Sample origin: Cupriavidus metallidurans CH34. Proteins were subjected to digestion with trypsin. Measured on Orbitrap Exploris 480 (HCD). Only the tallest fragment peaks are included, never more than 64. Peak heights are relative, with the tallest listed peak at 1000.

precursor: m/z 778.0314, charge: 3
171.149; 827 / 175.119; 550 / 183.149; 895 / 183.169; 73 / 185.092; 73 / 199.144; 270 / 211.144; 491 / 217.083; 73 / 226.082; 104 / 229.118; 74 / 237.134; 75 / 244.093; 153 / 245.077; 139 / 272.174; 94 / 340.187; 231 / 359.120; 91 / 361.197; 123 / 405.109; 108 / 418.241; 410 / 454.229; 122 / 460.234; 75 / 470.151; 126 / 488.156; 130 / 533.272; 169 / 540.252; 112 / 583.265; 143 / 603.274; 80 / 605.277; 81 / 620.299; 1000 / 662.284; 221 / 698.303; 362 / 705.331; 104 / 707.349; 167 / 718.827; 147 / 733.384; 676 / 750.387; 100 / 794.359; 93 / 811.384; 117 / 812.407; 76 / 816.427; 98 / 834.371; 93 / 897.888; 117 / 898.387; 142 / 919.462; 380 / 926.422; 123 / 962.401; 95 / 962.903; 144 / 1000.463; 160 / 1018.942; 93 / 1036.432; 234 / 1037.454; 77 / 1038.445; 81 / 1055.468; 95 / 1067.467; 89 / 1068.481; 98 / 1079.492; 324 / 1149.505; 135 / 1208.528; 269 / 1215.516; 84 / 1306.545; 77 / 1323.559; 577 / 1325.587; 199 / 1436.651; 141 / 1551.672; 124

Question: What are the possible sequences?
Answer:
1. VVPLENEDIN[Deamidated]EC[Carbamidomethyl]WISDKDR	almost certain

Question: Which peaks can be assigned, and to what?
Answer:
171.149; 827 a2 / 175.119; 550 y1 / 183.149; 895 PL-CO internal / 183.169; 73 ? / 185.092; 73 ? / 199.144; 270 b2 / 211.144; 491 PL internal / 217.083; 73 ED-CO internal / 226.082; 104 EN-H2O internal / 229.118; 74 DI internal / 237.134; 75 ? / 244.093; 153 EN internal / 245.077; 139 ED internal / 272.174; 94 ? / 340.187; 231 PLE internal / 359.120; 91 NED internal / 361.197; 123 ? / 405.109; 108 N[Deamidated]EC[Carbamidomethyl] internal / 418.241; 410 y3 / 454.229; 122 PLEN internal / 460.234; 75 y7++ / 470.151; 126 ? / 488.156; 130 ? / 533.272; 169 y4 / 540.252; 112 y8++ / 583.265; 143 ? / 603.274; 80 y5-NH3 / 605.277; 81 ? / 620.299; 1000 y5 / 662.284; 221 y10++ / 698.303; 362 PLENED internal / 705.331; 104 ? / 707.349; 167 ? / 718.827; 147 y11++ / 733.384; 676 y6 / 750.387; 100 ? / 794.359; 93 ? / 811.384; 117 ? / 812.407; 76 ? / 816.427; 98 ? / 834.371; 93 ? / 897.888; 117 y14++ / 898.387; 142 y14++ isotope / 919.462; 380 y7 / 926.422; 123 ? / 962.401; 95 y15++ / 962.903; 144 y15++ isotope / 1000.463; 160 ? / 1018.942; 93 y16++ / 1036.432; 234 ? / 1037.454; 77 ? / 1038.445; 81 ? / 1055.468; 95 ? / 1067.467; 89 y17++ / 1068.481; 98 ? / 1079.492; 324 y8 / 1149.505; 135 ? / 1208.528; 269 y9 / 1215.516; 84 ? / 1306.545; 77 y10-NH3 / 1323.559; 577 y10 / 1325.587; 199 ? / 1436.651; 141 y11 / 1551.672; 124 y12

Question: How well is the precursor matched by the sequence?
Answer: Referenced to the computed m/z of 778.0302, the error is +1.5 ppm.

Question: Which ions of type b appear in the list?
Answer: b2.

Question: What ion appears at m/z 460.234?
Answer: For m/z 460.234, the assignment is y7++: the last 7 residues (WISDKDR), charge 2+.

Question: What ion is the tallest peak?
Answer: The annotation at m/z 620.299 is y5, which stands for the last 5 residues (SDKDR), charge 1+.